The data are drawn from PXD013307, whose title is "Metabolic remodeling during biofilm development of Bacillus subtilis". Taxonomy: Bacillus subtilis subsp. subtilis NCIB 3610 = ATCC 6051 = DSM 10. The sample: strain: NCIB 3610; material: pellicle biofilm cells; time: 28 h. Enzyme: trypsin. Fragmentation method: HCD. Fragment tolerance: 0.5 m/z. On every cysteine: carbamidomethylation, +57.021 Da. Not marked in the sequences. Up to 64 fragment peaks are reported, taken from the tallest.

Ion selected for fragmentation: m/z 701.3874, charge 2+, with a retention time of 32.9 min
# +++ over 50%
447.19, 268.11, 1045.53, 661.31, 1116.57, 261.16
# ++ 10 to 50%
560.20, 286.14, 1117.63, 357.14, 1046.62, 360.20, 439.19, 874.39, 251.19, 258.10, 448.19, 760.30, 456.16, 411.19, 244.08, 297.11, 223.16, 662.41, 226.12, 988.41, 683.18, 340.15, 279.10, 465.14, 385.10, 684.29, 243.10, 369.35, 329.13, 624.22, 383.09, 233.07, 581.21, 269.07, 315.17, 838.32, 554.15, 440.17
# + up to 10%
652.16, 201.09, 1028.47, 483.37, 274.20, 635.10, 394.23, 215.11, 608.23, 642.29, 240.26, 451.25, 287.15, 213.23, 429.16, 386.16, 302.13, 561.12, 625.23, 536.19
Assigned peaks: 261.16 [y2 +NK], 360.20 [y3 +V], 447.19 [y4 +S], 560.20 [y5 +I], 661.31 [y6 +T], 760.30 [y7 +V], 874.39 [y8 +N], 988.41 [y9 +N], 1045.53 [y10 +G], 1116.57 [y11 +A], 608.23 [y12^2 +V], 286.14 [b3 +VSV], 357.14 [b4 +A], 642.29 [b7 +GNN], 243.10 [y2-H2O], 244.08 [y2-NH3], 1028.47 [y10-NH3], 268.11 [b3-H2O], 624.22 [b7-H2O], 258.10 [a3], 329.13 [a4], 448.19 [y4 13C], 561.12 [y5 13C], 662.41 [y6 13C], 1046.62 [y10 13C], 1117.63 [y11 13C]
Proposed sequence: VSVAGNNVTISVNK (99%)
Calculated mass: 1400.7623 Da | Error: -1.5 ppm | Explained intensity: 65% | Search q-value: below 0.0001 | Stretches of unproven order: V1-S2, N13-K14